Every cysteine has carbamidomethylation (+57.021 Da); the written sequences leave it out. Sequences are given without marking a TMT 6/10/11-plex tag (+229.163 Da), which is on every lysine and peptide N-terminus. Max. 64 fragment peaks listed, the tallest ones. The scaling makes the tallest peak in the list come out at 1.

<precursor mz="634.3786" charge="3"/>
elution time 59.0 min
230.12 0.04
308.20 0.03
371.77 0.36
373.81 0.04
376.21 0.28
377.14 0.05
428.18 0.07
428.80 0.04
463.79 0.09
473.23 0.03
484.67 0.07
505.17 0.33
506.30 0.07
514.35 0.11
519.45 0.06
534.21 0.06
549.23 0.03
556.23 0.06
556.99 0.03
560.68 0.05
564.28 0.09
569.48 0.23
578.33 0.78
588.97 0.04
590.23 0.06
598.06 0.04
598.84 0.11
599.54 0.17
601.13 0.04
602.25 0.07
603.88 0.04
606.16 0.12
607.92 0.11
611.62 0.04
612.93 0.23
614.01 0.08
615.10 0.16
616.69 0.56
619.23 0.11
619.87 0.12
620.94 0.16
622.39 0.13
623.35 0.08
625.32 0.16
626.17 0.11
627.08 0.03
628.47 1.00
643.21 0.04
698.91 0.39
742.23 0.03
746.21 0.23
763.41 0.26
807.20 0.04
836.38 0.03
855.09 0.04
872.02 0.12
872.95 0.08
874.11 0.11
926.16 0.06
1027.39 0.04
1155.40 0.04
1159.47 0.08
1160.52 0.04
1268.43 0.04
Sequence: RLQDLATQLQEK
Estimated confidence: high, 99%
Next best: n/a
Modifications: only the fixed ones; Theoretical neutral mass: 1900.1148 Da; Matched intensity: 53%; Backbone bonds with an ion: 8 of 11; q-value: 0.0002; Source protein: E3 ubiquitin-protein ligase BRE1B (Rnf40, Q3U319); Precursor neutral mass: 1900.114 Da; Residues the ladder does not order: R1-D4
Annotation:
* 371.77 = b4^2
* 373.81 = y4^2
* 376.21 = y1
* 377.14 = y1 isotope
* 428.18 = b5^2
* 463.79 = b6^2
* 505.17 = y2
* 506.30 = y2 isotope
* 514.35 = b7^2
* 578.33 = b8^2
* 615.10 = y3-H2O
* 628.47 = precursor-H2O^3
* 698.91 = b10^2
* 742.23 = b4
* 746.21 = y4
* 763.41 = b11^2
* 1027.39 = b7
* 1155.40 = b8
* 1159.47 = y8
* 1160.52 = y8 isotope
* 1268.43 = b9

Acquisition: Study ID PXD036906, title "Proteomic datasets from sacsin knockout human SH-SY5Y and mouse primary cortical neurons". Sample species: Mus musculus. The peptides come from proteins digested with trypsin. For these spectra the fragmentation method was CID. Low-resolution MS/MS; allow 0.5 m/z on fragment masses.